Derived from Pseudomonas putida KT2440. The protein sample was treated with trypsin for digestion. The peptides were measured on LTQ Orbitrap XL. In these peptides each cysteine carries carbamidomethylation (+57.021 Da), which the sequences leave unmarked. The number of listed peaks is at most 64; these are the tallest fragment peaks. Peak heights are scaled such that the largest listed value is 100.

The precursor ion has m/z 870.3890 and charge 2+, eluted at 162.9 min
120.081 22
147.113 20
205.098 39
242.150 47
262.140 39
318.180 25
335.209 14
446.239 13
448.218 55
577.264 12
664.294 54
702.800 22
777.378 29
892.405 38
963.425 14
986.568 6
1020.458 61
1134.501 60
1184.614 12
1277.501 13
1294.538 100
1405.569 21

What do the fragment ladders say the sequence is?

The uncharged mass of the precursor at m/z 870.3890 (2+) is 1738.763 Da.

Start at 19.018 (water plus a proton) and follow the y series from the C-terminus:
y1 147.113: +128.095 = K
y2 262.140: +115.027 = D
y3 448.218: +186.078 = W
y4 577.264: +129.046 = E
y5 664.294: +87.030 = S
y6 777.378: +113.084 = L/I
y7 892.405: +115.027 = D
y? 1020.458: +128.053 = maybe Q, or A + G; order not shown
y? 1134.501: +114.043 = N
y? 1294.538: +160.037 = C(+57.02)
Step from the final y ion to the whole peptide (MH+): 445.23 = unidentified residues

The b series is read from the N-terminus and starts from a proton (1.007):
b2 205.098: +204.091 = maybe F + G; order not shown
b3 318.180: +113.082 = L/I
b4 446.239: +128.059 = Q

Sequence with mass gaps: {204.091}LQCN{128.053}DLSEWDK. Read L as L or I.

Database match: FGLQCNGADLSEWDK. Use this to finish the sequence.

FG accounts for the 204.091 gap (calc. 204.090).
GA accounts for the 128.053 gap (calc. 128.059).
The whole peptide comes to 1738.762 Da, against 1738.763 measured.

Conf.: firm
Fragment annotation:
147.113 y_1 +K
262.140 y_2 +D
448.218 y_3 +W
577.264 y_4 +E
664.294 y_5 +S
777.378 y_6 +L
892.405 y_7 +D
1020.458 y_9 +GA
1134.501 y_10 +N
1294.538 y_11 +C
205.098 b_2 +FG
318.180 b_3 +L
446.239 b_4 +Q
1277.501 y_11-NH3
1405.569 y_12-NH3
702.800 y_12-H2O++
242.150 internal-LQ
120.081 F immonium